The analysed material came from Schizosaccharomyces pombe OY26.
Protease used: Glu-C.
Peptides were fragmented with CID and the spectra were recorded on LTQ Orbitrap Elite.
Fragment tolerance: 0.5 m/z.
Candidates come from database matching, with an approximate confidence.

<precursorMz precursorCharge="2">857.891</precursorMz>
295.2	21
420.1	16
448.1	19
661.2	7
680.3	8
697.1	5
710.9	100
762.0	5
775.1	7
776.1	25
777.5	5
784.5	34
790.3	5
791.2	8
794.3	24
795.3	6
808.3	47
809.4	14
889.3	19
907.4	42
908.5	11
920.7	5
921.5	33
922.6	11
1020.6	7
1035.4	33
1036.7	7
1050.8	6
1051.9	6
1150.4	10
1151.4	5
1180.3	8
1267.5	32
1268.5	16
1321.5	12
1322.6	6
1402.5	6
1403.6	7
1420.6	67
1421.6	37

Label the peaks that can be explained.
295.2 y2, 420.1 a5, 448.1 b5, 680.3 y6, 790.3 y7-H2O, 791.2 y7-NH3, 794.3 b8, 795.3 b8 M+1, 808.3 y7, 809.4 y7 M+1, 889.3 b9-H2O, 907.4 b9, 908.5 b9 M+1, 921.5 y8, 922.6 y8 M+1, 1020.6 y9, 1035.4 b10, 1150.4 b11, 1151.4 b11 M+1, 1267.5 y11, 1268.5 y11 M+1, 1321.5 b13, 1322.6 b13 M+1, 1402.5 b14-H2O, 1403.6 b14-NH3, 1420.6 b14, 1421.6 b14 M+1

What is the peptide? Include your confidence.
GGYGISC(+57.02)VIQDGNVFE - 0.99